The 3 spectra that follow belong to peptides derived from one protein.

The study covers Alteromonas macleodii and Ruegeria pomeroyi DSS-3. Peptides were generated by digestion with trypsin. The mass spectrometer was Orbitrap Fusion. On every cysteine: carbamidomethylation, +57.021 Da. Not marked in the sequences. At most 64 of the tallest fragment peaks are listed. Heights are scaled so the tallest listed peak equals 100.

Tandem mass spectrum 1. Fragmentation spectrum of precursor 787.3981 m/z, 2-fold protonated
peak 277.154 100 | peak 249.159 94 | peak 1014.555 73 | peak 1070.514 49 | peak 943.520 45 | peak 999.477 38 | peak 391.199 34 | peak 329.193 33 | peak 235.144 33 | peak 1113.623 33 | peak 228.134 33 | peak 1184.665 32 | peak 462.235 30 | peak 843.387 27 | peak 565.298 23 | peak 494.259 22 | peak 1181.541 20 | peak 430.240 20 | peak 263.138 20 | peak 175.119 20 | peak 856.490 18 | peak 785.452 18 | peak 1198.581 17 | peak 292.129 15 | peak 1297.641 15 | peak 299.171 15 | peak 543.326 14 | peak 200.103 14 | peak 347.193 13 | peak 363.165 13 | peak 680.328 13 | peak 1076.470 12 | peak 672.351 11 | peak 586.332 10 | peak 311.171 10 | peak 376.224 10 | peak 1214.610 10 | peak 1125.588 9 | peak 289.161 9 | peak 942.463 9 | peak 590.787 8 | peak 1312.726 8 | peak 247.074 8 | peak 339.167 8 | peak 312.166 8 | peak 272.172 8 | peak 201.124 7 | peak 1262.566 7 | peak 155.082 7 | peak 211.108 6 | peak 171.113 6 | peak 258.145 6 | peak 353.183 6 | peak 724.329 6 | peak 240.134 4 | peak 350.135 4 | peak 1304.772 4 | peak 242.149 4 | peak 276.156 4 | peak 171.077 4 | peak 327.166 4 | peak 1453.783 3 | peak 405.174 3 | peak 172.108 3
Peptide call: IYVQAGVYDAFAEK
Estimated probability: 0.99
Close rivals: none
Matched peaks: 172.108 int QA-CO, 200.103 int QA, 228.134 int VQ, 249.159 a2, 258.145 y2-H2O, 276.156 y2, 277.154 b2, 299.171 int VQA, 347.193 y3, 350.135 int YDA, 376.224 b3, 405.174 int DAFA, 494.259 y4, 565.298 y5, 590.787 y11-H2O(2+), 680.328 y6, 843.387 y7, 942.463 y8, 999.477 y9, 1070.514 y10, 1181.541 y11-NH3, 1198.581 y11, 1297.641 y12
Probably mixed in: VYQAVASALELTPGR/2 at m/z 787.93, with 175.119 y1, 263.138 b2, 329.193 y3, 391.199 b3, 430.240 y4, 462.235 b4, 543.326 y5, 785.452 y7, 856.490 y8, 943.520 y9, 1014.555 y10, 1113.623 y11, 1184.665 y12, 1312.726 y13

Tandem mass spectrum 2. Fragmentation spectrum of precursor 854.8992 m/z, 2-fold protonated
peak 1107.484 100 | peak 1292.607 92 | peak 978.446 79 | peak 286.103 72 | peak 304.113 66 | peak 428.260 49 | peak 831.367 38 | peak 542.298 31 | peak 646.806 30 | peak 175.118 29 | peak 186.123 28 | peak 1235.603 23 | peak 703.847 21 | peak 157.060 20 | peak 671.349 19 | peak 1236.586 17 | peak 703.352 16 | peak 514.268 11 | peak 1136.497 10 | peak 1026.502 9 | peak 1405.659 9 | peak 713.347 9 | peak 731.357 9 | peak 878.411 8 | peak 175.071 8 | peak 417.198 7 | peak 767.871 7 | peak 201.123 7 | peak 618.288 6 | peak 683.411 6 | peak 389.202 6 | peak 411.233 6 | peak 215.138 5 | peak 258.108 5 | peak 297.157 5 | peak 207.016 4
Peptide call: SSEIGKEFCENPGVR
Estimated probability: 0.99
Close rivals: none
Matched peaks: 157.060 b2-H2O, 175.071 b2, 175.118 y1, 186.123 int GK, 286.103 b3-H2O, 304.113 b3, 389.202 a4, 411.233 y4-NH3, 417.198 b4, 428.260 y4, 542.298 y5, 618.288 y10(2+), 646.806 y11(2+), 671.349 y6, 703.352 y12(2+), 703.847 y12(2+)+i, 713.347 b7-H2O, 731.357 b7, 767.871 y13(2+), 831.367 y7, 878.411 b8, 978.446 y8, 1107.484 y9, 1235.603 y10, 1292.607 y11

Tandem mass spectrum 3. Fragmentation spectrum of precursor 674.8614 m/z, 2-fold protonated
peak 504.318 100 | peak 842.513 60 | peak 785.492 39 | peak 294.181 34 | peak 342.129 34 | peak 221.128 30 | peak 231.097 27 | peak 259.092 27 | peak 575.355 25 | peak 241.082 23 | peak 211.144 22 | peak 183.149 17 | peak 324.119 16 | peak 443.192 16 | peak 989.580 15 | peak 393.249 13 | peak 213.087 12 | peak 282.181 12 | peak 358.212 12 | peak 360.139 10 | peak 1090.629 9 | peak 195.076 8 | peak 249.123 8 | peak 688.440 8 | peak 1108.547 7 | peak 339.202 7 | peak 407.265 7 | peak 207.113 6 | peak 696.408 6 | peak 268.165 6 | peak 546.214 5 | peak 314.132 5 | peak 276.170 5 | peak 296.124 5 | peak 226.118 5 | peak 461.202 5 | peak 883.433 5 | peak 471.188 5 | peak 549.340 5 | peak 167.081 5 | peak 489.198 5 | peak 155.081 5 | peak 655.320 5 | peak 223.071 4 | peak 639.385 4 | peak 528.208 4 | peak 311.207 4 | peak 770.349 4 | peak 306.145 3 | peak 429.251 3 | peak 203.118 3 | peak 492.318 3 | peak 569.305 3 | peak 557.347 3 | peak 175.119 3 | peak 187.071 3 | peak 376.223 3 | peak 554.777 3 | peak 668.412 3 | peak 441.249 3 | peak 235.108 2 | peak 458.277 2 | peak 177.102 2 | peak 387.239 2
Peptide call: EETFGPLAPLFK
Estimated probability: 0.99
Close rivals: none
Matched peaks: 155.081 int GP, 183.149 int PL-CO, 211.144 int PL, 221.128 int TF-CO, 231.097 a2, 241.082 b2-H2O, 249.123 int TF, 259.092 b2, 268.165 int GPL, 276.170 y2-H2O, 282.181 int PLA, 294.181 y2, 306.145 int TFG, 339.202 int GPLA, 342.129 b3-H2O, 358.212 int PLF, 360.139 b3, 393.249 y7(2+), 407.265 y3, 429.251 int APLF, 489.198 b4-H2O, 492.318 int PLAPL, 504.318 y4, 546.214 b5-H2O, 575.355 y5, 639.385 int PLAPLF, 688.440 y6, 785.492 y7, 842.513 y8, 989.580 y9, 1090.629 y10

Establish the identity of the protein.
Succinate-semialdehyde dehydrogenase (gabD-2, Q5LN84, Ruegeria pomeroyi).

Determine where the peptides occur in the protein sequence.
SSEIGKEFCENPGVR (234-248), IYVQAGVYDAFAEK (316-329), EETFGPLAPLFK (406-417).

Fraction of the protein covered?
41 out of 503 residues (8%).